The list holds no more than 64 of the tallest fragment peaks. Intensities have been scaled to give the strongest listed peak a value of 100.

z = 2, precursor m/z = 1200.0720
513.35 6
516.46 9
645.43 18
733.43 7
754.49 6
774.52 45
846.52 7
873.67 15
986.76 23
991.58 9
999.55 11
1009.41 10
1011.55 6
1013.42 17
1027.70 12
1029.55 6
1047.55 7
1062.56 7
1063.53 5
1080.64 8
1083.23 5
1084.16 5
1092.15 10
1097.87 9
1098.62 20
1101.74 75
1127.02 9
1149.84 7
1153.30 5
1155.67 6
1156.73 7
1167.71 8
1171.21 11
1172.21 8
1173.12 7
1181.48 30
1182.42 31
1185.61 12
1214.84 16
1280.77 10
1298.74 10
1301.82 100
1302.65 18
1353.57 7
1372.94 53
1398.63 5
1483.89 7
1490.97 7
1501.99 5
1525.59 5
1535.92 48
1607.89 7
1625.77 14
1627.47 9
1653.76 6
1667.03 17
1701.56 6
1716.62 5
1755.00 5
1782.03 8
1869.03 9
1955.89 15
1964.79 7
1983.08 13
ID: SEQVSSDMYASIDLVEEVIER [99%]
Monoisotopic mass: 2398.1210 Da
Error: +3.5 ppm
Explained intensity: 69%
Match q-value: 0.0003
Organism: Butyrivibrio fibrisolvens
Precursor neutral mass: 2398.129 Da
Residues the ladder does not order: Q3-S5, I19-R21
Peak assignments: 513.35 = b5-H2O, 516.46 = y4, 645.43 = y5, 733.43 = b7, 774.52 = y6, 846.52 = b8-H2O, 873.67 = y7, 986.76 = y8, 999.55 = a9, 1027.70 = b9, 1080.64 = b10-H2O, 1083.23 = y19-H2O 2+, 1092.15 = y19 2+, 1098.62 = b10, 1101.74 = y9, 1156.73 = y20 2+, 1167.71 = b11-H2O, 1185.61 = b11, 1214.84 = y10, 1280.77 = b12-H2O, 1298.74 = b12, 1301.82 = y11, 1302.65 = y11 M+1, 1372.94 = y12, 1535.92 = y13, 1607.89 = b15-H2O, 1625.77 = b15, 1667.03 = y14, 1755.00 = b16, 1782.03 = y15, 1869.03 = y16, 1983.08 = b18

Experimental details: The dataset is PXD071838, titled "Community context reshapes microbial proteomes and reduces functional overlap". The peptides result from digestion with trypsin. These are CID spectra. Low-resolution MS/MS; allow 0.5 m/z on fragment masses.